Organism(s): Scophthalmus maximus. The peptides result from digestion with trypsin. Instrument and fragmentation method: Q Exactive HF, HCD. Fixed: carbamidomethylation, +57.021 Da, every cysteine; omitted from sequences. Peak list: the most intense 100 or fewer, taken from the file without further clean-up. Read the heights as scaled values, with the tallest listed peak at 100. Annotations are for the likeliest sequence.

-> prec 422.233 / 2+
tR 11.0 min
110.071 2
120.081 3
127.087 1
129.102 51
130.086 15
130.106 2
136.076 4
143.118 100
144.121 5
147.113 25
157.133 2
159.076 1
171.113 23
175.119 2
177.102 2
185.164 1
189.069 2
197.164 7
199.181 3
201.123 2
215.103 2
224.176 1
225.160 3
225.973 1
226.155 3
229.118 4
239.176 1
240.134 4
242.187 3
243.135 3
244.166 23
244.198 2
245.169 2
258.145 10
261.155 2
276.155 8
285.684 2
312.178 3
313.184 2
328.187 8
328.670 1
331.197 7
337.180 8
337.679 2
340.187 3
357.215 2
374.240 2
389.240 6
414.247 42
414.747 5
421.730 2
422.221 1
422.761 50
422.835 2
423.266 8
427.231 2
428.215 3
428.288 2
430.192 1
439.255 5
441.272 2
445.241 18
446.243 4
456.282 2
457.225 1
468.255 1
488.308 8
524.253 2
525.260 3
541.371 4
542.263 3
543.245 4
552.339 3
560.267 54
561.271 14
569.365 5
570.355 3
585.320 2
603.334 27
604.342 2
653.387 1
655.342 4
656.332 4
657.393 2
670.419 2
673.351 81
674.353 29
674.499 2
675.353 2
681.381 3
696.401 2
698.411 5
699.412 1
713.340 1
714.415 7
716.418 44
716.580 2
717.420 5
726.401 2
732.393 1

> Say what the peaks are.
147.113	y1 +K
244.166	y2 +P
331.197	y3 +S
445.241	y4 +N
560.267	y5 +D
673.351	y6 +I
337.180	y6²⁺
171.113	b2 +GL
129.102	y1-H2O
130.086	y1-NH3
226.155	y2-H2O
427.231	y4-H2O
428.215	y4-NH3
542.263	y5-H2O
543.245	y5-NH3
655.342	y6-H2O
328.670	y6-NH3²⁺
143.118	a2
201.123	internal ID-CO
229.118	internal ID
430.192	internal IDNS
130.106	y1-H2O isotope
144.121	a2 isotope
245.169	y2 isotope
337.679	y6²⁺ isotope
446.243	y4 isotope
561.271	y5 isotope
674.353	y6 isotope
675.353	y6 2nd isotope

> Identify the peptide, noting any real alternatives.
GLIDNSPK (0.99)